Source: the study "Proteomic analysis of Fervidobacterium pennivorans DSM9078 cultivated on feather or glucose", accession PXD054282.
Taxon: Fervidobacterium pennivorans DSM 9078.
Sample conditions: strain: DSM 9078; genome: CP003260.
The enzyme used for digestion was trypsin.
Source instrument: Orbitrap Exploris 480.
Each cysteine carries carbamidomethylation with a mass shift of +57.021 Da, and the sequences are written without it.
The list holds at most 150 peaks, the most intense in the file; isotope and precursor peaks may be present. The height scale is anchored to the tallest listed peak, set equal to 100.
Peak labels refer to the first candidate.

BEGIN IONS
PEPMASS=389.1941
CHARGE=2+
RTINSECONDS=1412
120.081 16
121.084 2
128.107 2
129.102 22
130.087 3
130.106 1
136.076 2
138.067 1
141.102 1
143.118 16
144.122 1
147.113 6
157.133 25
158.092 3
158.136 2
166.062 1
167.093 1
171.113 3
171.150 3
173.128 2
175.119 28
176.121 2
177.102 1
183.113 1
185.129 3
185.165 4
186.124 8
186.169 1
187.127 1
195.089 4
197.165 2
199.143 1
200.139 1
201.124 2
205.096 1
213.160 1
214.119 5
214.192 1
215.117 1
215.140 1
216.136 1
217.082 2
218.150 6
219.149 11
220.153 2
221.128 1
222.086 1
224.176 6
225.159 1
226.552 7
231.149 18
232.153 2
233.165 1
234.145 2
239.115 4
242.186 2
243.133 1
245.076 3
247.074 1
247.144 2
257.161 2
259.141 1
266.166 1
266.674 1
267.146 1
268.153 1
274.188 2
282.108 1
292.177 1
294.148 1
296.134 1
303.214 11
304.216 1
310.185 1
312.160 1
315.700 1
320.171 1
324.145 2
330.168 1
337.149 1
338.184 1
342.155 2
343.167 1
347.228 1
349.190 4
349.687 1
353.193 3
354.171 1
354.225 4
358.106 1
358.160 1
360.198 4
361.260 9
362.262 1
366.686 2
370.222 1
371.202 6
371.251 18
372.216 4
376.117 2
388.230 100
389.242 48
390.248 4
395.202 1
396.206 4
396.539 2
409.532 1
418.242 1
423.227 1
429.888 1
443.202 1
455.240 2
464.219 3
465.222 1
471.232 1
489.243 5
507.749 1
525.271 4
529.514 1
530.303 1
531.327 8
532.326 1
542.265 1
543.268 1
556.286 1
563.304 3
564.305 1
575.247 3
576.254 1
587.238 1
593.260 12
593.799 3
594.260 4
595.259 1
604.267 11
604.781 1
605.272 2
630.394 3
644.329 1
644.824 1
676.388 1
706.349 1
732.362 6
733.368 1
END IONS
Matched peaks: 147.113 y1, 218.150 y2, 349.190 y3, 464.219 y4, 593.260 y5, 706.349 y6, 185.129 b2, 129.102 y1-H2O, 130.087 y1-NH3, 200.139 y2-H2O, 201.124 y2-NH3, 575.247 y5-H2O, 157.133 a2, 130.106 y1-H2O M+1, 158.136 a2 M+1, 465.222 y4 M+1, 576.254 y5-H2O M+1, 594.260 y5 M+1, 595.259 y5 M+2
Ranked matches:
  AIEDMAK 99%
Modified residues: none; Molecular formula: C32H56N8O12S; Intensity explained: 17%; Backbone bonds with an ion: 6 of 6; Source protein: Carbohydrate ABC transporter substrate-binding protein, CUT1 family (Ferpe_0504, H9UAU9); Location: 402-408; Protein's organism: Fervidobacterium pennivorans; Order not shown by the fragments: none